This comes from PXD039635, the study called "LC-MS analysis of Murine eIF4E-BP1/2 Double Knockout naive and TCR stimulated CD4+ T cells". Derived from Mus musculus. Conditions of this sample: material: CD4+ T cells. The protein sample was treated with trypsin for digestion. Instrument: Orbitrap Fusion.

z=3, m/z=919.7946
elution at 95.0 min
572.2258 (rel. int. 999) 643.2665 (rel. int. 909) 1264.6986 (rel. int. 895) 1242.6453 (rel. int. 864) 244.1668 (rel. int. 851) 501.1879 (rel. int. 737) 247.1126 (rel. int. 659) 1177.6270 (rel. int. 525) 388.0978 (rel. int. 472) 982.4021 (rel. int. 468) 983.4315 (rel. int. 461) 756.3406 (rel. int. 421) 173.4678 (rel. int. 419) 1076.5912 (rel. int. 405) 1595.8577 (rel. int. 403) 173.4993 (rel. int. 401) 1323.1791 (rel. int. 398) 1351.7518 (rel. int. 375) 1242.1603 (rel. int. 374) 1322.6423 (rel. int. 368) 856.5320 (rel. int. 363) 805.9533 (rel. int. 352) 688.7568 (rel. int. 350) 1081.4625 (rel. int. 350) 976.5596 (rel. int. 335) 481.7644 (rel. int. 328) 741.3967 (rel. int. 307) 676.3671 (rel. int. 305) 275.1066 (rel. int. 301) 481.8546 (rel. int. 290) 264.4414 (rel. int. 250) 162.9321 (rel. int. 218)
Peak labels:
ion	m/z
y2 +PK	244.1668
y14++	805.9533
y17++ +ILD	976.5596
y19++ +AE	1076.5912
y21++ +DS	1177.6270
y22++ +E	1242.1603
y23++ +C[Carboxymethyl]	1322.6423
b2 +IC[Carboxymethyl]	275.1066
a2	247.1126
First choice: IC[Carboxymethyl]EDSAEILDSDVLDRPLNIMIPK
Conf.: probable
Also possible: -
Elemental formula: C118H197N29O42S2; Theoretical neutral mass: 2756.3612 Da; Explained intensity: 28%; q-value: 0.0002